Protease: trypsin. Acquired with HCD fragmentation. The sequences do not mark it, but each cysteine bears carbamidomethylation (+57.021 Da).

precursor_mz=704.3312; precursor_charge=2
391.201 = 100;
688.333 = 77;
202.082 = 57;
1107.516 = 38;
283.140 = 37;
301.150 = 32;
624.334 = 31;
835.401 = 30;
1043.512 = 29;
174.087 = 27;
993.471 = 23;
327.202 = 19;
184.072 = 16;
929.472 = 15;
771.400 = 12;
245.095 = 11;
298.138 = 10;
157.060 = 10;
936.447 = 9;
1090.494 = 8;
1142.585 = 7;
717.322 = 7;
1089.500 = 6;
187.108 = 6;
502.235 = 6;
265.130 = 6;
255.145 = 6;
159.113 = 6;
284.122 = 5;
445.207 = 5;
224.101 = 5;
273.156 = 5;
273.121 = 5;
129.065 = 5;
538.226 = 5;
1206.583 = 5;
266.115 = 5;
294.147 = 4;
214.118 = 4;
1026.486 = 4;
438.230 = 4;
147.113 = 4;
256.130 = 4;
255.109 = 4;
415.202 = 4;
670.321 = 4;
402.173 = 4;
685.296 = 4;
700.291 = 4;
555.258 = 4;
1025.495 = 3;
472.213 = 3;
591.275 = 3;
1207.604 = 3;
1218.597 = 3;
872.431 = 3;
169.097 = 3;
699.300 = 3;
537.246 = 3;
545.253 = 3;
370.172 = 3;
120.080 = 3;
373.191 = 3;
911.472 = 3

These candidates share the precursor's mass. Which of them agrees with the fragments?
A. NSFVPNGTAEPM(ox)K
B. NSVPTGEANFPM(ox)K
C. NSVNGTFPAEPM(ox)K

Answer C: NSVNGTFPAEPM(ox)K.

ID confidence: near certain, 99%
Assigned peaks:
y1	147.113
y2	294.147
y3	391.201
y5	591.275
y6	688.333
y7	835.401
y8	936.447
y9	993.471
y10	1107.516
y11	1206.583
b2	202.082
b3	301.150
b5	472.213
y3-64	327.202
y3-18	373.191
y4-18	502.235
y6-64	624.334
y6-18	670.321
y7-64	771.400
y9-64	929.472
y10-64	1043.512
y10-18	1089.500
y10-17	1090.494
y10-18^2	545.253
y11-64	1142.585
b2-18	184.072
b3-18	283.140
b3-17	284.122
a2	174.087
a3	273.156
int SV-28	159.113
int PA	169.097
int SV	187.108
int VN	214.118
int PM(ox)	245.095
int NGT-18	255.109
int NGT	273.121
int PAE	298.138
int FPAE	445.207
immonium F	120.080